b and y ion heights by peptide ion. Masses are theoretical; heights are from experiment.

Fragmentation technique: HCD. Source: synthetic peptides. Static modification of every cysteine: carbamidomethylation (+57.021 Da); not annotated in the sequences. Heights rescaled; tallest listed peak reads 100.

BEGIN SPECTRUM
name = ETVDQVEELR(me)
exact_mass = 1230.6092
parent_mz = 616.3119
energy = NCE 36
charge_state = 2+
m/z (Th) | I(rel) [%] | Ion
:--- | :--- | :---
189.135 | 27 | y1
231.098 | 20 | b2
302.219 | 43 | y2
330.166 | 2 | b3
431.261 | 26 | y3
445.193 | 2 | b4
560.304 | 81 | y4
573.251 | 2 | b5
659.372 | 67 | y5
787.431 | 41 | y6
902.458 | 100 | y7
1001.526 | 35 | y8
1102.574 | 2 | y9
END SPECTRUM

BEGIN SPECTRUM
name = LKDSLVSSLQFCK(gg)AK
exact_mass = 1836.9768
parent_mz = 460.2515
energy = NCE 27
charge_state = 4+
m/z (Th) | I(rel) [%] | Ion
:--- | :--- | :---
147.113 | 10 | y1
218.150 | 11 | y2
242.186 | 4 | b2
279.168 | 3 | b5++
310.663 | 2 | y4++
328.703 | 2 | b6++
357.213 | 4 | b3
372.219 | 2 | b7++
384.197 | 3 | y5++
394.869 | 2 | y9+++
444.245 | 11 | b4
448.226 | 8 | y6++
460.288 | 100 | y3
504.768 | 15 | y7++
548.284 | 8 | y8++
557.329 | 55 | b5
591.800 | 28 | y9++
620.318 | 29 | y4
641.335 | 5 | y10++
656.398 | 8 | b6
743.430 | 2 | b7
767.387 | 53 | y5
830.462 | 4 | b8
895.445 | 23 | y6
1008.530 | 5 | y7
1095.562 | 2 | y8
END SPECTRUM

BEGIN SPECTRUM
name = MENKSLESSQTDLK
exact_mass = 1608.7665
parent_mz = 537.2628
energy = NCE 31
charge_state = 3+
m/z (Th) | I(rel) [%] | Ion
:--- | :--- | :---
147.113 | 23 | y1
260.197 | 47 | y2
261.090 | 25 | b2
295.634 | 2 | b5++
302.669 | 4 | y5++
346.185 | 6 | y6++
352.176 | 4 | b6++
375.224 | 12 | y3
389.701 | 6 | y7++
416.697 | 9 | b7++
460.213 | 3 | b8++
476.271 | 37 | y4
503.228 | 14 | b4
590.260 | 11 | b5
604.330 | 31 | y5
618.328 | 4 | y11++
675.349 | 18 | y12++
691.362 | 51 | y6
703.344 | 18 | b6
739.870 | 5 | y13++
778.394 | 100 | y7
832.387 | 12 | b7
907.437 | 31 | y8
919.419 | 3 | b8
1020.521 | 6 | y9
1107.553 | 8 | y10
END SPECTRUM

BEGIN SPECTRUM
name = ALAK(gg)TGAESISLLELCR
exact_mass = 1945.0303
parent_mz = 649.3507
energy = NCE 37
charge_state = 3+
m/z (Th) | I(rel) [%] | Ion
:--- | :--- | :---
175.119 | 28 | y1
185.128 | 29 | b2
256.166 | 8 | b3
335.150 | 11 | y2
448.234 | 44 | y3
472.246 | 7 | b9++
498.303 | 6 | b4
577.276 | 71 | y4
690.360 | 93 | y5
727.410 | 7 | b7
803.444 | 40 | y6
856.452 | 9 | b8
890.476 | 100 | y7
943.484 | 12 | b9
1003.560 | 7 | y8
1090.593 | 11 | y9
END SPECTRUM

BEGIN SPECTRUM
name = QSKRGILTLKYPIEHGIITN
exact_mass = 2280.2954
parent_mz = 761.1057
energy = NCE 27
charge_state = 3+
m/z (Th) | I(rel) [%] | Ion
:--- | :--- | :---
133.061 | 25 | y1
216.098 | 3 | b2
234.108 | 44 | y2
347.193 | 11 | y3
442.769 | 4 | b8++
497.272 | 3 | y9++
499.311 | 13 | b9++
517.298 | 2 | y5
563.359 | 52 | b10++
578.803 | 5 | y10++
642.851 | 5 | y11++
644.890 | 100 | b11++
654.357 | 8 | y6
670.399 | 2 | b6
693.417 | 3 | b12++
699.393 | 3 | y12++
749.959 | 5 | b13++
783.484 | 4 | b7
806.459 | 2 | y14++
814.480 | 9 | b14++
883.010 | 19 | b15++
884.531 | 2 | b8
896.484 | 3 | y8
911.520 | 15 | b16++
968.062 | 45 | b17++
993.536 | 61 | y9
997.615 | 18 | b9
1024.604 | 43 | b18++
1075.128 | 8 | b19++
1125.710 | 10 | b10
1156.600 | 27 | y10
1284.695 | 5 | y11
1288.774 | 4 | b11
END SPECTRUM

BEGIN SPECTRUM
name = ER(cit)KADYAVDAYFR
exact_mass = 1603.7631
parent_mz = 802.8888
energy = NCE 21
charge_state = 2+
m/z (Th) | I(rel) [%] | Ion
:--- | :--- | :---
175.119 | 4 | y1
287.135 | 26 | b2
322.187 | 10 | y2
415.230 | 13 | b3
485.251 | 10 | y3
486.267 | 10 | b4
556.288 | 38 | y4
601.294 | 23 | b5
659.825 | 100 | y11++
671.315 | 29 | y5
738.367 | 78 | y12++
764.357 | 5 | b6
770.383 | 19 | y6
841.420 | 23 | y7
934.463 | 5 | b8
1004.484 | 31 | y8
1049.490 | 24 | b9
1119.510 | 22 | y9
1120.527 | 12 | b10
1190.548 | 53 | y10
1318.643 | 41 | y11
END SPECTRUM